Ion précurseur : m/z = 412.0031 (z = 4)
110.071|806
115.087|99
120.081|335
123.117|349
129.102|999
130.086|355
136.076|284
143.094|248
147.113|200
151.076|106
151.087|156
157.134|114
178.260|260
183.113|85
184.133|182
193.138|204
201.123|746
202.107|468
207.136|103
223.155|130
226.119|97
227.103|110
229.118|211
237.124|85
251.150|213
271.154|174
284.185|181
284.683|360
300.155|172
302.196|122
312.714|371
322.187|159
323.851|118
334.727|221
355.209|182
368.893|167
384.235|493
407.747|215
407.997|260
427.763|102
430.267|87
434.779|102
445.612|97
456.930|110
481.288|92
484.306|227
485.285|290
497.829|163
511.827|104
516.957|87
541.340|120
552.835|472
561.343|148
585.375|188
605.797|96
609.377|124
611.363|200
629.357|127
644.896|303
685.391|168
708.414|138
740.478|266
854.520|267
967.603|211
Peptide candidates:
#1 KDIALHLNPRLNIK	firm, 99%
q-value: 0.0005; Protein: Galectin-8 (LGALS8, O00214)
Annotation: imm. H at 110.071 | y(1)-18 at 129.102 | y(1)-17 at 130.086 | y(1) at 147.113 | b(2)-18 at 226.119 | b(2)-17 at 227.103 | internal-DIA at 300.155 | internal-ALH at 322.187 | y(9)^3 at 368.893 | internal-RLN at 384.235 | p-17^4 at 407.747 | p-17^4 iso1 at 407.997 | y(7)^2 at 427.763 | y(11)^3 at 430.267 | internal-LNPR at 481.288 | y(8)^2 at 484.306 | b(5) at 541.340 | y(9)^2 at 552.835 | y(10)^2 at 609.377 | y(11)^2 at 644.896 | y(6) at 740.478 | y(7) at 854.520 | y(8) at 967.603

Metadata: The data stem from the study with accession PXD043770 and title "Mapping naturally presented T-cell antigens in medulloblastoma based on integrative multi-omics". Species: Homo sapiens. Conditions of this sample: material: brain tumor tissue; clinical group: medulloblastoma; extract: HLA class II immunoprecipitation (Tü39 and L243). The experiment did not involve protease digestion of the sample. Fragmentation by HCD; spectra measured on Orbitrap Fusion Lumos.